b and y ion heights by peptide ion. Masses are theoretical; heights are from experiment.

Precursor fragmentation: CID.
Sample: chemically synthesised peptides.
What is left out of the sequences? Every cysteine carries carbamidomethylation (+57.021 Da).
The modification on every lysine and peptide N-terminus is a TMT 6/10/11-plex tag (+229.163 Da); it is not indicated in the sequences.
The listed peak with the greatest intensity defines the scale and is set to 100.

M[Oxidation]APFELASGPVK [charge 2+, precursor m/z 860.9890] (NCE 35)
376.276 : 51 (y1); 377.206 : 37 (b1); 448.243 : 23 (b2); 545.295 : 3 (b3); 572.397 : 39 (y3); 629.418 : 64 (y4); 672.890 : 3 (y11++); 692.364 : 6 (b4);
716.450 : 80 (y5); 787.488 : 49 (y6); 821.406 : 44 (b5); 900.572 : 45 (y7); 934.491 : 24 (b6); 1005.528 : 28 (b7); 1029.614 : 26 (y8); 1092.560 : 19 (b8);
1149.581 : 16 (b9); 1176.683 : 4 (y9); 1246.634 : 1 (b10); 1273.735 : 100 (y10); 1344.772 : 32 (y11); 1345.702 : 40 (b11)

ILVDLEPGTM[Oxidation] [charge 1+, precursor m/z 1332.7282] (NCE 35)
421.175 : 2 (y4); 456.338 : 8 (b2); 555.407 : 10 (b3); 670.434 : 41 (b4); 783.518 : 21 (b5); 912.560 : 100 (b6); 1009.613 : 3 (b7); 1066.635 : 1 (b8);
1167.682 : 2 (b9)

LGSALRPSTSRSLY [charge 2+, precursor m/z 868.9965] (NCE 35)
343.254 : 10 (b1); 400.276 : 6 (b2); 487.308 : 10 (b3); 538.298 : 3 (y4); 556.835 : 2 (b9++); 558.345 : 13 (b4); 590.328 : 2 (y10++); 600.351 : 5 (b10++);
625.330 : 7 (y5); 625.846 : 4 (y11++); 669.362 : 18 (y12++); 671.429 : 19 (b5); 678.401 : 51 (b11++); 697.873 : 10 (y13++); 721.917 : 28 (b12++); 726.378 : 5 (y6);
778.460 : 100 (b13++); 813.410 : 4 (y7); 827.530 : 39 (b6); 910.463 : 56 (y8); 924.583 : 1 (b7); 1011.615 : 2 (b8); 1066.564 : 3 (y9); 1112.662 : 2 (b9);
1179.648 : 2 (y10); 1199.695 : 3 (b10); 1250.685 : 1 (y11)